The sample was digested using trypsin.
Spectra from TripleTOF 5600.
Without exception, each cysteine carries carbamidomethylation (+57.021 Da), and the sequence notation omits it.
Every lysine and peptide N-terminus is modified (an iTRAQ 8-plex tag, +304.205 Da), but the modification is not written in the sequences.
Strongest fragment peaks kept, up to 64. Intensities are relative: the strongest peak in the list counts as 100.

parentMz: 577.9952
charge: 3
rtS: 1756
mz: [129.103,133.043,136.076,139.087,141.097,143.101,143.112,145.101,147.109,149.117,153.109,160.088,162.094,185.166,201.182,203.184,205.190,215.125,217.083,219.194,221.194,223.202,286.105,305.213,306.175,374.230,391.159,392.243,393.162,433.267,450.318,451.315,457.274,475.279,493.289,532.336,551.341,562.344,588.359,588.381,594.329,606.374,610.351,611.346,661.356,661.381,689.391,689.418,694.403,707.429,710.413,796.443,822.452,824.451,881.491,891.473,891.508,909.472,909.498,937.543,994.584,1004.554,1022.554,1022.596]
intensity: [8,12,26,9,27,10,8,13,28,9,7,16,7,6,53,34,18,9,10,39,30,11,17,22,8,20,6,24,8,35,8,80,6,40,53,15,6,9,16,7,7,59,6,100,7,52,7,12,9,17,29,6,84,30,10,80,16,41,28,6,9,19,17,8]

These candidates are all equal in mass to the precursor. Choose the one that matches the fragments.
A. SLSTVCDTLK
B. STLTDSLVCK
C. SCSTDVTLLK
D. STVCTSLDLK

STLTDSLVCK (B). The counts of b and y ions that match are 2 for A, 11 for B, 2 for C and 3 for D.

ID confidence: 0.99
Fragment assignments:
imm C(cam) 133.04
tag ion 305.21
y2(2+) 306.18
b1 392.24
y1 451.32
b2-18 475.28
b2 493.29
b3-18 588.36
b3 606.37
y2 611.35
b4-18 689.42
b4 707.43
y3 710.41
b5 822.45
b6-18 891.47
b6 909.47
b7-18 1004.55
b7 1022.55